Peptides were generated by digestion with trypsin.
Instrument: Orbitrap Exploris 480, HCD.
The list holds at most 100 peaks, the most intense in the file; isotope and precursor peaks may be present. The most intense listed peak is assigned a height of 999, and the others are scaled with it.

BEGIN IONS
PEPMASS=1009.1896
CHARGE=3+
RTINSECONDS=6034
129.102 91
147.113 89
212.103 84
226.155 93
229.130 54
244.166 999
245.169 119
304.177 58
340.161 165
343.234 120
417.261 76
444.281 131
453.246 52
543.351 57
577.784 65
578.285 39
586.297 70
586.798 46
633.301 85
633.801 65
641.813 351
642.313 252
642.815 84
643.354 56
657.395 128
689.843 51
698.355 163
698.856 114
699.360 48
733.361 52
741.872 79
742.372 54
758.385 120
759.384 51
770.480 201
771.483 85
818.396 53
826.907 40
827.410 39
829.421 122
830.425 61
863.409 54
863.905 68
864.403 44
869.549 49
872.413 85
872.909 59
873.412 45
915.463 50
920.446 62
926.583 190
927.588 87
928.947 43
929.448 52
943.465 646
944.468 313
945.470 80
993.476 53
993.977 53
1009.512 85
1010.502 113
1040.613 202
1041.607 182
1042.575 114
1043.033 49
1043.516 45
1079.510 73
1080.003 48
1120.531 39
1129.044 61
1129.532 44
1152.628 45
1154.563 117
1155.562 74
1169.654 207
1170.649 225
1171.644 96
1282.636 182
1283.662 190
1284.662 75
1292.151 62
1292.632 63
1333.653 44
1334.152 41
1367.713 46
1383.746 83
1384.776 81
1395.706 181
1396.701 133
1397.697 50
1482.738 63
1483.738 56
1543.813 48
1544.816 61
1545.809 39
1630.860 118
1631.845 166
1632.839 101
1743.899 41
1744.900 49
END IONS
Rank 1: FRLPEDANPNQISC(cam)TLENGVLNVTVPK [99%]
Mods: carbamidomethylation on C14
Formula: C131H213N37O43S
Calculated mass: 3024.5339 Da
Precursor mass error: +4.3 ppm
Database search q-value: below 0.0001
Neutral mass: 3024.547 Da
Order not shown by the fragments: F1-R2, P4-E5, P9-N10, C14-T15, N18-G19
Assignments:
  129.102 y1-H2O
  147.113 y1
  212.103 int(NP)
  226.155 y2-H2O
  244.166 y2
  245.169 y2 isotope
  304.177 b2
  340.161 int(PNQ)
  343.234 y3
  417.261 b3
  444.281 y4
  453.246 int(PNQI)
  543.351 y5
  577.784 b10(2+)
  578.285 b10(2+) isotope
  633.301 b11-NH3(2+)
  633.801 b11-NH3(2+) isotope
  641.813 b11(2+)
  642.313 b11(2+) isotope
  642.815 b11(2+) 2nd isotope
  643.354 b5
  657.395 y6
  689.843 b12-NH3(2+)
  698.355 b12(2+)
  698.856 b12(2+) isotope
  699.360 b12(2+) 2nd isotope
  733.361 b13-NH3(2+)
  741.872 b13(2+)
  742.372 b13(2+) isotope
  758.385 b6
  759.384 b6 isotope
  770.480 y7
  771.483 y7 isotope
  829.421 b7
  830.425 b7 isotope
  863.409 b15-H2O(2+)
  863.905 b15-NH3(2+)
  864.403 b15-NH3(2+) isotope
  869.549 y8
  872.413 b15(2+)
  872.909 b15(2+) isotope
  873.412 b15(2+) 2nd isotope
  920.446 b16-NH3(2+)
  928.947 b16(2+)
  929.448 b16(2+) isotope
  943.465 b8
  944.468 b8 isotope
  945.470 b8 2nd isotope
  993.476 b17(2+)
  993.977 b17(2+) isotope
  1040.613 y10
  1152.628 y11-NH3
  1154.563 b10
  1155.562 b10 isotope
  1169.654 y11
  1170.649 y11 isotope
  1171.644 y11 2nd isotope
  1333.653 b24-NH3(2+)
  1334.152 b24-NH3(2+) isotope
  1367.713 a12
  1395.706 b12
  1396.701 b12 isotope
  1397.697 b12 2nd isotope
  1482.738 b13
  1483.738 b13 isotope
  1543.813 y14
  1544.816 y14 isotope
  1545.809 y14 2nd isotope
  1630.860 y15